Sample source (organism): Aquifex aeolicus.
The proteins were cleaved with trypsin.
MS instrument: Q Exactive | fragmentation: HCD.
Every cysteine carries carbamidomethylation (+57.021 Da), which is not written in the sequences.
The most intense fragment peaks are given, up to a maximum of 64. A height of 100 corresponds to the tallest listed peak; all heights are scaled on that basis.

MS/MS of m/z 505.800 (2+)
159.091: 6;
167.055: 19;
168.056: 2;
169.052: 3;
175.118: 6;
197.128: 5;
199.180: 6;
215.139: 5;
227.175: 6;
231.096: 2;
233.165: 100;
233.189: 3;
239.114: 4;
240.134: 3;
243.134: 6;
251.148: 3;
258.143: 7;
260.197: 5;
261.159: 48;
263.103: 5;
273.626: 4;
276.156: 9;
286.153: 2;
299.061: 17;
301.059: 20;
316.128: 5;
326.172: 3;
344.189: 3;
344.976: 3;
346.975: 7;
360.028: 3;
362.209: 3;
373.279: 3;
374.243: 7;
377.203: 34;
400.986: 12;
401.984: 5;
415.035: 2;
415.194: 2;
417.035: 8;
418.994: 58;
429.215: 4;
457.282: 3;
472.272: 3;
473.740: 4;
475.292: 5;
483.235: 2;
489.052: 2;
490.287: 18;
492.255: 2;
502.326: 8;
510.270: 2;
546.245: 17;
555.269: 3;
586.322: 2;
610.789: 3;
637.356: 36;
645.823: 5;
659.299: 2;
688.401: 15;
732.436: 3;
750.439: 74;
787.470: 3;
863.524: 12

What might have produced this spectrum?
FLLFITEK
P(correct): 99%

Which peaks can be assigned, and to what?
197.128 [internal-IT-H2O], 199.180 [internal-LL-CO], 215.139 [internal-IT], 227.175 [internal-LL], 231.096 [internal-TE], 233.165 [a(2)], 258.143 [y(2)-H2O], 261.159 [b(2)], 276.156 [y(2)], 362.209 [internal-FIT], 374.243 [b(3)], 377.203 [y(3)], 472.272 [y(4)-H2O], 475.292 [internal-LFIT], 490.287 [y(4)], 637.356 [y(5)], 732.436 [y(6)-H2O], 750.439 [y(6)], 863.524 [y(7)]

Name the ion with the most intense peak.
The signal at m/z 233.165 corresponds to a(2), namely the first 2 residues (FL), charge 1+, minus CO.

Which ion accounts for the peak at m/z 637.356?
That's y(5) at m/z 637.356, in other words the last 5 residues (FITEK), charge 1+.

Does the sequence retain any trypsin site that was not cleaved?
Zero missed sites.

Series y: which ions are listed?
y2, y3, y4, y5, y6 and y7.